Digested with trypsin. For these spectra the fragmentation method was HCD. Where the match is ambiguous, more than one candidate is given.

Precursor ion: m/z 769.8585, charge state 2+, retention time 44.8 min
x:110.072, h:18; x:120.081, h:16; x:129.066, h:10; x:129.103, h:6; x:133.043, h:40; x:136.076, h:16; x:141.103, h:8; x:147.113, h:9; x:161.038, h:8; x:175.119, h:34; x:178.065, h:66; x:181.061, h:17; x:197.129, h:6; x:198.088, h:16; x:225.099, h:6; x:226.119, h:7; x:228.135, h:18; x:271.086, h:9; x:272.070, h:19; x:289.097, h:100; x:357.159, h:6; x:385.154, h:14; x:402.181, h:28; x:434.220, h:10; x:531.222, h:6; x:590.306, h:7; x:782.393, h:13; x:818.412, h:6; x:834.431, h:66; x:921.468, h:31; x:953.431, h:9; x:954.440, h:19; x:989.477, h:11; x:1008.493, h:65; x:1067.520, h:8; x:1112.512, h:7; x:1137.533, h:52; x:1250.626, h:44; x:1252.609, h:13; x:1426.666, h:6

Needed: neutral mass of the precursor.
Multiplying (m/z − 1.00728) by 2 gives a neutral mass of 1537.702 Da.

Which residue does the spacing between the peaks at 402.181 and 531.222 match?
The match is glutamate (E): gap 129.041, residue mass 129.043.

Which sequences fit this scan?
C[Carbamidomethyl]QLESSPFGVQMR
Est. probability: 99%

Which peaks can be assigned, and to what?
mz,ion
175.12,y1 +R
434.22,y3 +QM
590.31,y5 +GV
834.43,y7 +PF
921.47,y8 +S
1008.49,y9 +S
1137.53,y10 +E
1250.63,y11 +L
289.10,b2 +C[Carbamidomethyl]Q
402.18,b3 +L
531.22,b4 +E
271.09,b2-H2O
272.07,b2-NH3
385.15,b3-NH3
133.04,a1
228.14,int. VQ
120.08,imm(F)